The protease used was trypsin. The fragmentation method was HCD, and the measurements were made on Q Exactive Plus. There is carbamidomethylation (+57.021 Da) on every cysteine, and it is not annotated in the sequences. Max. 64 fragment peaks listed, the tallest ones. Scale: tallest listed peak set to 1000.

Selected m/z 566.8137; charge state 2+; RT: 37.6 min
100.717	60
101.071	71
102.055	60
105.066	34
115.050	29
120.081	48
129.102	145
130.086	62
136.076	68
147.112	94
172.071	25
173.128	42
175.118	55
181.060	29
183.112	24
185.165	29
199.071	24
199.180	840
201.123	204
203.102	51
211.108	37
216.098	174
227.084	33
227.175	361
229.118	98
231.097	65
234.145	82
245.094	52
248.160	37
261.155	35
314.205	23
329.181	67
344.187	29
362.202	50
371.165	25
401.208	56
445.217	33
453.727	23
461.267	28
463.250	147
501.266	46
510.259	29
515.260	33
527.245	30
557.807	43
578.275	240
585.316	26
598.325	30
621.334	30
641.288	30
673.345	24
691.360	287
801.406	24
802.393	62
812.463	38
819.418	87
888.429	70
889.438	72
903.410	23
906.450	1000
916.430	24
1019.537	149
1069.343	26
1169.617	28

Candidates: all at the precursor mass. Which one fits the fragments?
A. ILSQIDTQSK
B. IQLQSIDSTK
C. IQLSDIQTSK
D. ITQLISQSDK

Choice A (ILSQIDTQSK).

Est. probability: 99%
Assignments:
* 101.071 = imm. Q
* 129.102 = y1-H2O+
* 130.086 = y1-NH3+
* 147.112 = y1+
* 173.128 = int LS-CO
* 183.112 = int LS-H2O
* 199.180 = a2+
* 201.123 = int LS
* 216.098 = int SQ
* 227.175 = b2+
* 229.118 = int ID
* 234.145 = y2+
* 314.205 = b3+
* 329.181 = int LSQ
* 362.202 = y3+
* 401.208 = y7-H2O++
* 445.217 = y8-NH3++
* 453.727 = y8++
* 463.250 = y4+
* 501.266 = y9-H2O++
* 557.807 = precursor-H2O++
* 578.275 = y5+
* 673.345 = y6-H2O+
* 691.360 = y6+
* 801.406 = y7-H2O+
* 802.393 = y7-NH3+
* 819.418 = y7+
* 906.450 = y8+
* 1019.537 = y9+